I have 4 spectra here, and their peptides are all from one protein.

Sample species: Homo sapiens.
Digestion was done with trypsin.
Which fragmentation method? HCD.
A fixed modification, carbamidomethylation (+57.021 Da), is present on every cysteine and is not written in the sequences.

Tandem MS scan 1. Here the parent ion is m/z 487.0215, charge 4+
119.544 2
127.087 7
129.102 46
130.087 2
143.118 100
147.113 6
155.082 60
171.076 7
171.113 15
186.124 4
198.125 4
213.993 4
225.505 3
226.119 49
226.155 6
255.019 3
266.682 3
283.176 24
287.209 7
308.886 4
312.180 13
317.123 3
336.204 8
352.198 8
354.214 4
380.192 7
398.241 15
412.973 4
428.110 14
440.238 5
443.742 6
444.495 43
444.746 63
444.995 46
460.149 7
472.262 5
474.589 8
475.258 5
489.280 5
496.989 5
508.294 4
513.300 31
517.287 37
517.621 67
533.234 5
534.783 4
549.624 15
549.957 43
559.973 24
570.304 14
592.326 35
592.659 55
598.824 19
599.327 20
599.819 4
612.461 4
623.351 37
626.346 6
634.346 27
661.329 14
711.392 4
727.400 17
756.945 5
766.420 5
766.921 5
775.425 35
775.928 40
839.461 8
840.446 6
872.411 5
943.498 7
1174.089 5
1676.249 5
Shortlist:
1. GLPGAPGKAGPVGPKGDRGEK (prob. 0.99)
Annotated peaks: 129.102 y1-H2O | 130.087 y1-NH3 | 143.118 a2 | 147.113 y1 | 171.113 b2 | 226.119 internal-PGA | 283.176 internal-PGK | 354.214 internal-APGK | 380.192 internal-PGAPG | 443.742 y8²⁺ | 444.495 y19⁴⁺ | 444.746 y19⁴⁺ iso1 | 444.995 y19⁴⁺ iso2 | 489.280 y4 | 517.287 y16³⁺ | 517.621 y16³⁺ iso1 | 559.973 y18³⁺ | 592.326 y19³⁺ | 592.659 y19³⁺ iso1 | 598.824 y12²⁺ | 599.327 y12²⁺ iso1 | 634.346 y13²⁺ | 661.329 y6 | 766.420 y16-H2O²⁺ | 766.921 y16-NH3²⁺ | 775.425 y16²⁺ | 775.928 y16²⁺ iso1 | 839.461 y18²⁺ | 943.498 y9

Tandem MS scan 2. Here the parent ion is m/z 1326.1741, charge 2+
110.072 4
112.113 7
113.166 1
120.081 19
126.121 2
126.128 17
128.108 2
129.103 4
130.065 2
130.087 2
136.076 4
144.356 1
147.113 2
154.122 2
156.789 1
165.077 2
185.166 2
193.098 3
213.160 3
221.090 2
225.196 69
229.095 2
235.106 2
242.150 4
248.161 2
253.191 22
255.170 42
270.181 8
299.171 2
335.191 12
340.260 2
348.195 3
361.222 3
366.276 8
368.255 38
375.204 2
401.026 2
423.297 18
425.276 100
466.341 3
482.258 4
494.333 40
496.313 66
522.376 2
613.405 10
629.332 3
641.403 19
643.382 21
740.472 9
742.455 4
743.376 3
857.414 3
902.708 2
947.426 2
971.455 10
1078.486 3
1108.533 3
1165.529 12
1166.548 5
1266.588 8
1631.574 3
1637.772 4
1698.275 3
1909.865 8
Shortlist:
1. (ac)-LVLGAFVGGSAGNSLTGHNNNFFSTK (prob. 0.90)
Annotated peaks: 110.072 immonium H | 120.081 immonium F | 128.108 a1 | 129.103 y1-H2O | 130.087 y1-NH3 | 147.113 y1 | 185.166 internal-VL-CO | 213.160 internal-VL | 229.095 internal-NN | 235.106 internal-FS | 242.150 internal-LGA | 248.161 y2 | 255.170 b2 | 270.181 internal-VLG | 335.191 y3 | 340.260 a3 | 368.255 b3 | 375.204 internal-GAFV | 425.276 b4 | 482.258 y4 | 496.313 b5 | 629.332 y5 | 643.382 b6 | 742.455 b7 | 743.376 y6 | 857.414 y7 | 971.455 y8 | 1108.533 y9 | 1165.529 y10 | 1266.588 y11 | 1637.772 y15 | 1909.865 y19

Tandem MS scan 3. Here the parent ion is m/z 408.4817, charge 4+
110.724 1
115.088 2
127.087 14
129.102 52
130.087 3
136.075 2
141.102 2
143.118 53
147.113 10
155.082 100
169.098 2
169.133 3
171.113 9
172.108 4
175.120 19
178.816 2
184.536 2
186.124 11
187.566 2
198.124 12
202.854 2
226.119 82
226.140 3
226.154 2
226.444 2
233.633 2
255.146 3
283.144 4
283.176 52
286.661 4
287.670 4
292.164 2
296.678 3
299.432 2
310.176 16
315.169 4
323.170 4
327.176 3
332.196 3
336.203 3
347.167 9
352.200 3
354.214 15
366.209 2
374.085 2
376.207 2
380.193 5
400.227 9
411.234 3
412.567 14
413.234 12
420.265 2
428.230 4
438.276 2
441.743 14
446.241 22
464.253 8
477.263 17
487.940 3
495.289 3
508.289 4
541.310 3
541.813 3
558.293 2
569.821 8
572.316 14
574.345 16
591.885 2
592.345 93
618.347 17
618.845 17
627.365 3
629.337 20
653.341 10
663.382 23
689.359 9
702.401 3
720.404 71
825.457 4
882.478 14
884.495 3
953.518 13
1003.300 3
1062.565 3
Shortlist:
1. GLPGAPGKAGPVGPKGDR (prob. 0.99)
Annotated peaks: 143.118 a2 | 171.113 b2 | 175.120 y1 | 226.119 internal-PGA | 283.176 internal-PGK | 286.661 y5²⁺ | 315.169 y6²⁺ | 323.170 internal-PGAP | 347.167 y3 | 354.214 internal-APGK | 380.193 internal-PGAPG | 411.234 internal-PGKAG | 412.567 y13³⁺ | 413.234 y8²⁺ | 441.743 y9²⁺ | 477.263 y10²⁺ | 508.289 internal-PGAPGK | 541.310 y11²⁺ | 541.813 y11²⁺ iso1 | 569.821 y12²⁺ | 572.316 y5 | 618.347 y13²⁺ | 618.845 y13²⁺ iso1 | 629.337 y6 | 825.457 y8 | 882.478 y9 | 953.518 y10

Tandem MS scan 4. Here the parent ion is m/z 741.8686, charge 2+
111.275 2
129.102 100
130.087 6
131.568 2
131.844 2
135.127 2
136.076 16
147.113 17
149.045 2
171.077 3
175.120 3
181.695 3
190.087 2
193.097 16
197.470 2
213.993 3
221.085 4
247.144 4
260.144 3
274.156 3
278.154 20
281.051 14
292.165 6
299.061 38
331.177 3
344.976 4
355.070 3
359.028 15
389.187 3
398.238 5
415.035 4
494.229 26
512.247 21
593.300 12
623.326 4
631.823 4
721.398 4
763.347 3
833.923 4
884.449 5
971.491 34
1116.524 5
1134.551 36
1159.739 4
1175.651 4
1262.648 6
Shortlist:
1. GYKYSYKVSEMK (prob. 0.99)
Annotated peaks: 129.102 y1-H2O | 130.087 y1-NH3 | 136.076 immonium Y | 147.113 y1 | 193.097 a2 | 260.144 y2-H2O | 278.154 y2 | 292.165 internal-YK | 331.177 b3-H2O | 389.187 y3-H2O | 494.229 y4 | 512.247 b4 | 593.300 y5 | 631.823 y10²⁺ | 721.398 y6 | 884.449 y7 | 971.491 y8 | 1116.524 y9-H2O | 1134.551 y9 | 1262.648 y10

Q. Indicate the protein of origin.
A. Ficolin-1 (FCN1, O00602).

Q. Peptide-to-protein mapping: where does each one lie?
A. GLPGAPGKAGPVGPKGDR (76-93), GLPGAPGKAGPVGPKGDRGEK (76-96), LVLGAFVGGSAGNSLTGHNNNFFSTK (234-259), GYKYSYKVSEMK (311-322).

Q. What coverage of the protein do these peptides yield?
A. Sequence coverage: 59/326 residues, 18%.